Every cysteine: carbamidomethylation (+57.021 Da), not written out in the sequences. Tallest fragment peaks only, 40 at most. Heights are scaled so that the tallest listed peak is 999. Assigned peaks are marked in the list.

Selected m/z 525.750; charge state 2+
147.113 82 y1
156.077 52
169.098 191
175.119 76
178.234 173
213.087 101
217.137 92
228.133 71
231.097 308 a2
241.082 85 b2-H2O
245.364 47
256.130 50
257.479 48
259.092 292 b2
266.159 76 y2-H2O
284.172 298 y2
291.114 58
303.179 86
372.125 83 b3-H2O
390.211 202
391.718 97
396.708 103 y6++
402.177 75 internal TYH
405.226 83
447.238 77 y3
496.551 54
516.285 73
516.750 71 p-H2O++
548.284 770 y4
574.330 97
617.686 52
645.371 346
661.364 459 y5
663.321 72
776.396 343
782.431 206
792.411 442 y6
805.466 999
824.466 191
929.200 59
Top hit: EEMITYHK - 99%
Modified residues: none; Monoisotopic mass: 1049.4852 Da; Matched intensity: 45%; Precursor neutral mass: 1049.485 Da

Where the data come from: Species listed for the study: Spodoptera frugiperda and Trichoplusia ni. Sample conditions: strain: High Five; material: cells; extract: tryptic peptides, high pH reversed-phase prefractionated; method: MaxQuant Andromeda peak list, HCD FTMS. The proteins underwent trypsin digestion. Fragments with a clear isotope pattern were recalculated as singly charged ions.